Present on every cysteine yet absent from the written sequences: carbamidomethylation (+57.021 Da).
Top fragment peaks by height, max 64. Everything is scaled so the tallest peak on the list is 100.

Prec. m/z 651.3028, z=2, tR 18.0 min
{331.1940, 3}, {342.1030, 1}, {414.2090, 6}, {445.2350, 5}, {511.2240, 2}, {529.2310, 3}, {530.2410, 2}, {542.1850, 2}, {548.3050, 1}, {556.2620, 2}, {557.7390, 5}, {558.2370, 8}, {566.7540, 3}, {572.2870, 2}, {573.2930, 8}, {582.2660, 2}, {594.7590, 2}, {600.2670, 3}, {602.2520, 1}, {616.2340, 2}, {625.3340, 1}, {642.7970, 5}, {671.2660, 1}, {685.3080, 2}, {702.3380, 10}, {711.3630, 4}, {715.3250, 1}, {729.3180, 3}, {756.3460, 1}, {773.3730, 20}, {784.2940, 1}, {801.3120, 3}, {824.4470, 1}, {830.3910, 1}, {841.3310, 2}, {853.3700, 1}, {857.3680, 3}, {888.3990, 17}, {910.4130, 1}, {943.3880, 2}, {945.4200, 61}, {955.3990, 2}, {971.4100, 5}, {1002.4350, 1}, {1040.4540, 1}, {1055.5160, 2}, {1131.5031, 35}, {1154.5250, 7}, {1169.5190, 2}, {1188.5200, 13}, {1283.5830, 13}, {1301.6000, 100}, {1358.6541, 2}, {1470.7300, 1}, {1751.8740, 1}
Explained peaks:
  331.1940 y3
  445.2350 y4
  573.2930 y5
  702.3380 y6
  773.3730 y7
  888.3990 y8
  945.4200 y9
  1131.5031 y10
  1188.5200 y11
  594.7590 y11^2
  414.2090 b4
  529.2310 b5
  600.2670 b6
  729.3180 b7
  857.3680 b8
  971.4100 b9
  556.2620 y5-NH3
  685.3080 y6-NH3
  756.3460 y7-NH3
  557.7390 y10-NH3^2
  511.2240 b5-H2O
  582.2660 b6-H2O
  642.7970 prec-NH3^2
  1301.6000 prec
Ranking:
* LGWGDAEQNPSK (99%)
Elemental formula: C56H84N16O20 | Theoretical neutral mass: 1300.6048 Da | Precursor mass error: -10.5 ppm | Bonds covered: 9 of 11 | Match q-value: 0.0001 | Protein: acetyl-CoA C-acetyltransferase (PDIGIT_LOCUS2014, A0A9W4U300) | Observed mass: 1300.591 Da | Order taken from the database: P10-K12

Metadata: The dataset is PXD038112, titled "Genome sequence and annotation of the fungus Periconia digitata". Organism(s): Periconia digitata. Sample conditions: strain: Y3 (CNCM I-4278); material: mycelium. Proteins were proteolysed with trypsin. Which instrument? timsTOF Pro.